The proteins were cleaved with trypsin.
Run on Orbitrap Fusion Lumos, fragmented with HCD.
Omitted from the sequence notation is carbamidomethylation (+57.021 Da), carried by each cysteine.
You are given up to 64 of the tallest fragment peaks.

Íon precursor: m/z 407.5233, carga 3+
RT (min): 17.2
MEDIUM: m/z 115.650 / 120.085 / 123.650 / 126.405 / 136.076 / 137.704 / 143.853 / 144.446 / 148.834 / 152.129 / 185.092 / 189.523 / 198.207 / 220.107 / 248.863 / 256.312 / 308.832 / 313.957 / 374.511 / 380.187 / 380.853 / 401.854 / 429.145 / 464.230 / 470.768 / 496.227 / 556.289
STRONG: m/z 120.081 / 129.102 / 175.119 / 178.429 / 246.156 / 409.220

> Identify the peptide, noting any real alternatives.
* QTCM[Oxidation]KFYAR 0.99

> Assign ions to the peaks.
[(120.081, "F immonium"), (136.076, "Y immonium"), (175.119, "y1"), (246.156, "y2"), (409.220, "y3"), (464.230, "y7-CH4SO++"), (496.227, "y7++"), (556.289, "y4")]

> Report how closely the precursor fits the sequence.
theoretical_mz=407.5232; error=+0.2 ppm.

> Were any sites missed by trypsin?
Missed after K5; count 1.